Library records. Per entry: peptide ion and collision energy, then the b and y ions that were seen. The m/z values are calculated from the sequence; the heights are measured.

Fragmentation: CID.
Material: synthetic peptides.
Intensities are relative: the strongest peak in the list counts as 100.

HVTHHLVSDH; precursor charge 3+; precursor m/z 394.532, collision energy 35
136.055:4.0% y2++
156.077:10.0% y1+
237.135:14.0% b2+
271.104:3.0% y2+
306.654:47.0% b5++
338.182:3.0% b3+
354.177:70.0% y6++
358.136:12.0% y3+
363.196:32.0% b6++
412.730:16.0% b7++
422.707:3.0% y7++
457.204:41.0% y4+
473.230:100.0% y8++
475.241:30.0% b4+
513.759:42.0% b9++
522.765:21.0% y9++
570.288:23.0% y5+
612.300:1.0% b5+
707.347:3.0% y6+

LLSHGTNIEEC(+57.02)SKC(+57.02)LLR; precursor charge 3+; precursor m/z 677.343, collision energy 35
201.147:1.4% y3++
227.175:5.6% b2+
281.163:1.4% y4++
288.203:2.8% y2+
314.207:2.8% b3+
345.210:1.4% y5++
388.726:1.4% y6++
401.287:4.2% y3+
418.735:1.4% b8++
451.266:5.6% b4+
468.741:12.7% y7++
508.288:2.8% b5+
533.263:21.1% y8++
547.777:4.2% b10++
561.318:16.9% y4+
597.784:5.6% y9++
609.336:12.7% b6+
627.793:4.2% b11++
654.326:12.7% y10++
671.309:19.7% b12++
689.413:5.6% y5+
711.347:8.5% y11++
723.378:5.6% b7+
761.871:15.5% y12++
776.445:9.9% y6+
790.382:100.0% y13++
815.372:2.8% b14++
836.462:7.0% b8+
858.911:33.8% y14++
871.914:2.8% b15++
902.427:100.0% y15++
928.456:8.5% b16++
936.475:8.5% y7+
958.969:2.8% y16++
965.505:11.3% b9+
1065.518:8.5% y8+
1094.548:7.0% b10+
1194.561:4.2% y9+

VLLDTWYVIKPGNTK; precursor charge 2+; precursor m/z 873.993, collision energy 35
326.244:4.0% b3+
362.203:2.0% y3+
379.232:1.0% y7++
419.225:5.0% y4+
428.766:1.0% y8++
441.271:6.0% b4+
510.298:5.0% y9++
516.278:100.0% y5+
542.318:5.0% b5+
603.338:4.0% y10++
616.358:3.0% b10++
644.373:91.0% y6+
653.861:28.0% y11++
664.884:2.0% b11++
693.395:2.0% b12++
711.375:26.0% y12++
728.398:17.0% b6+
750.417:2.0% b13++
757.457:65.0% y7+
767.917:50.0% y13++
800.940:4.0% b14++
824.459:11.0% y14++
856.525:87.0% y8+
891.461:17.0% b7+
990.529:33.0% b8+
1019.588:79.0% y9+
1103.614:26.0% b9+
1205.668:33.0% y10+
1231.708:6.0% b10+
1306.715:14.0% y11+
1385.783:1.0% b12+
1421.742:10.0% y12+
1499.826:3.0% b13+
1534.826:6.0% y13+
1600.873:6.0% b14+

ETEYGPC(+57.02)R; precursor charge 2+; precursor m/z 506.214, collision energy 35
175.119:5.0% y1+
231.098:2.0% b2+
326.647:7.0% y5++
335.150:2.0% y2+
360.140:3.0% b3+
391.169:4.0% y6++
432.202:39.0% y3+
489.224:100.0% y4+
523.203:2.0% b4+
580.225:2.0% b5+
652.287:33.0% y5+
781.330:7.0% y6+

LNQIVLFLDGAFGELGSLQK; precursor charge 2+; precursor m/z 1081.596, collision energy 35
356.193:9.8% b3+
388.255:7.3% y3+
469.277:12.2% b4+
475.287:26.8% y4+
525.285:7.3% y10++
532.309:29.3% y5+
553.796:4.9% y11++
568.345:21.9% b5+
611.309:19.5% y12++
645.393:36.6% y6+
667.851:7.3% y13++
681.429:31.7% b6+
741.385:7.3% y14++
774.436:29.3% y7+
797.927:4.9% y15++
828.498:39.0% b7+
831.457:70.8% y8+
847.462:9.8% y16++
904.004:12.2% y17++
941.582:43.9% b8+
968.033:61.0% y18++
978.525:87.8% y9+
1025.054:53.7% y19++
1049.563:97.6% y10+
1056.609:41.5% b9+
1106.584:85.4% y11+
1113.630:17.1% b10+
1184.667:43.9% b11+
1221.611:100.0% y12+
1331.736:46.3% b12+
1334.695:70.8% y13+
1388.757:24.4% b13+
1481.763:68.3% y14+
1517.800:29.3% b14+
1594.848:43.9% y15+
1630.884:29.3% b15+
1687.905:19.5% b16+
1693.916:24.4% y16+
1774.937:4.9% b17+
1807.000:4.9% y17+
1888.021:7.3% b18+

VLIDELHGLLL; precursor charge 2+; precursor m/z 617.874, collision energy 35
213.160:11.0% b2+
245.186:26.0% y2+
326.244:3.0% b3+
358.270:1.0% y3+
397.742:2.0% y7++
415.292:2.0% y4+
439.243:3.0% b8++
441.271:4.0% b4+
455.256:6.0% y8++
495.785:26.0% b9++
511.798:14.0% y9++
552.350:100.0% y5+
568.340:9.0% y10++
570.313:4.0% b5+
665.434:5.0% y6+
683.397:1.0% b6+
794.477:6.0% y7+
820.456:6.0% b7+
877.478:5.0% b8+
909.504:14.0% y8+
990.562:80.0% b9+
1022.588:35.0% y9+
1103.646:18.0% b10+

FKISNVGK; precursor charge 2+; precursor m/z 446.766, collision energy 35
204.134:2.0% y2+
276.171:27.0% b2+
303.203:1.0% y3+
373.232:13.0% y7++
389.255:9.0% b3+
417.246:2.0% y4+
504.278:25.0% y5+
617.362:100.0% y6+
689.398:3.0% b6+
745.457:2.0% y7+
746.420:3.0% b7+

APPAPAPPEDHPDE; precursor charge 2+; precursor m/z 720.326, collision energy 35
266.150:10.0% b3+
337.187:33.0% b4+
360.140:7.0% y3+
434.240:3.0% b5+
468.191:7.0% y8++
497.199:4.0% y4+
505.277:20.0% b6+
552.236:23.0% y10++
587.754:2.0% y11++
589.285:2.0% b12++
602.330:2.0% b7+
612.226:4.0% y5+
636.281:41.0% y12++
646.799:14.0% b13++
684.807:70.0% y13++
699.382:2.0% b8+
828.425:3.0% b9+
838.321:3.0% y7+
935.374:40.0% y8+
943.452:3.0% b10+
1006.411:4.0% y9+
1080.511:13.0% b11+
1103.464:100.0% y10+
1174.501:6.0% y11+
1271.554:46.0% y12+

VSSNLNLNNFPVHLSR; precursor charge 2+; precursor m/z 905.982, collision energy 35
262.151:3.5% y2+
375.235:12.9% y3+
388.183:1.2% b4+
485.267:2.4% y8++
501.267:7.1% b5+
512.294:28.2% y4+
542.288:3.5% y9++
598.830:4.7% y10++
611.362:5.9% y5+
615.310:8.2% b6+
655.852:3.5% y11++
708.415:100.0% y6+
712.394:10.6% y12++
718.868:3.5% b13++
728.394:8.2% b7+
769.415:12.9% y13++
775.410:7.1% b14++
812.931:12.9% y14++
818.926:5.9% b15++
842.437:27.1% b8+
855.484:31.8% y7+
856.447:27.1% y15++
956.480:5.9% b9+
969.526:22.4% y8+
1083.569:41.2% y9+
1103.548:15.3% b10+
1196.653:24.7% y10+
1200.601:2.4% b11+
1299.669:8.2% b12+
1310.696:27.1% y11+
1423.781:3.5% y12+
1436.728:9.4% b13+
1549.812:11.8% b14+
1636.844:5.9% b15+

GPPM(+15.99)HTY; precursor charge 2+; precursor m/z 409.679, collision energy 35
155.081:25.0% b2+
182.081:5.0% y1+
252.134:2.0% b3+
283.129:6.0% y2+
319.142:4.0% b6++
332.642:10.0% y5++
381.168:7.0% y6++
399.170:5.0% b4+
420.188:4.0% y3+
536.229:7.0% b5+
567.223:4.0% y4+
637.276:6.0% b6+
664.276:100.0% y5+

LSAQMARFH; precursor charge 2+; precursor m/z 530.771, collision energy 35
156.077:14.0% y1+
201.123:7.0% b2+
272.160:4.0% b3+
303.145:15.0% y2+
331.166:3.0% y5++
379.703:3.0% b7++
395.195:15.0% y6++
400.219:32.0% b4+
430.713:100.0% y7++
453.237:5.0% b8++
459.246:28.0% y3+
474.229:49.0% y8++
602.297:7.0% b6+
661.324:66.0% y5+
758.398:24.0% b7+
789.382:26.0% y6+
860.420:21.0% y7+
905.466:70.0% b8+
947.452:6.0% y8+

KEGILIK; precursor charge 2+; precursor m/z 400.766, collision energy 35
147.113:21.0% y1+
258.145:4.0% b2+
260.197:9.0% y2+
272.197:2.0% y5++
327.713:2.0% b6++
336.718:3.0% y6++
373.281:8.0% y3+
428.250:2.0% b4+
486.365:2.0% y4+
541.334:13.0% b5+
543.386:41.0% y5+
654.419:52.0% b6+
672.429:100.0% y6+

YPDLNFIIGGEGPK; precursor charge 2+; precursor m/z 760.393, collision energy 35
244.166:2.0% y2+
261.123:4.0% b2+
301.187:20.0% y3+
376.150:23.0% b3+
430.230:2.0% y4+
487.251:15.0% y5+
489.234:16.0% b4+
544.273:96.0% y6+
603.277:19.0% b5+
657.357:100.0% y7+
678.862:81.0% y13++
750.346:12.0% b6+
770.441:78.0% y8+
863.430:14.0% b7+
917.509:71.0% y9+
976.514:16.0% b8+
1031.552:97.0% y10+
1033.535:5.0% b9+
1144.636:28.0% y11+
1219.599:9.0% b11+
1259.663:42.0% y12+
1276.621:3.0% b12+
1356.716:5.0% y13+

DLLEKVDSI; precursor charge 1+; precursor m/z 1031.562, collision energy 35
342.202:7.0% b3+
471.245:24.0% b4+
561.324:20.0% y5+
599.340:14.0% b5+
690.367:15.0% y6+
698.408:100.0% b6+
803.451:11.0% y7+
813.435:81.0% b7+
900.467:44.0% b8+
916.535:20.0% y8+